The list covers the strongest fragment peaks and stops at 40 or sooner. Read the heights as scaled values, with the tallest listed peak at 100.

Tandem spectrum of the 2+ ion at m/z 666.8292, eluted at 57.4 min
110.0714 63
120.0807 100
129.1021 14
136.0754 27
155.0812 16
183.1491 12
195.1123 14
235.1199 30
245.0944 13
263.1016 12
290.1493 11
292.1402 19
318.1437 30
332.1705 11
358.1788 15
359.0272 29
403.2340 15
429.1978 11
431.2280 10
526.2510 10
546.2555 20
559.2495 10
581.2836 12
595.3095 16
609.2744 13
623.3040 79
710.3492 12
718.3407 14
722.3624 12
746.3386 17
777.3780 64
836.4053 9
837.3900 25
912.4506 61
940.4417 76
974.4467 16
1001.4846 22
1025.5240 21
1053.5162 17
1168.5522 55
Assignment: PPHPGHPGYINF
Reliability: very high
Formula: C64H85N17O15
Share of listed intensity explained: 71%
Observed mass: 1331.644 Da
Stretches of unproven order: P4-H6, P7-G8, N11-F12
Annotated peaks: 110.0714 is imm H | 120.0807 is imm F | 136.0754 is imm Y | 155.0812 is internal-PG | 195.1123 is b2 | 235.1199 is internal-PH | 263.1016 is y2-NH3 | 292.1402 is internal-HPG | 318.1437 is internal-PGY | 332.1705 is b3 | 429.1978 is internal-HPGH | 431.2280 is internal-PGYI | 526.2510 is internal-PHPGH | 595.3095 is a6 | 609.2744 is internal-PGHPGY | 623.3040 is b6 | 710.3492 is y6 | 777.3780 is b8 | 912.4506 is a9 | 940.4417 is b9 | 1001.4846 is y9 | 1025.5240 is a10 | 1053.5162 is b10

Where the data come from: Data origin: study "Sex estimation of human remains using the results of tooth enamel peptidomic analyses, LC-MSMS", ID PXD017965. Organism of origin: Homo sapiens. The study tests whether LC-MS/MS peptidomics of tooth enamel can estimate the sex of human remains by detecting X- and Y-chromosome amelogenin peptides. Teeth from 23 individuals of different archaeological age, preservation state and tooth generation (deciduous and permanent) were acid-etched and analysed. Two teeth were etched three times in succession; the others were etched once. These are peptides measured without any protease digest. What were the spectra measured on? Q Exactive.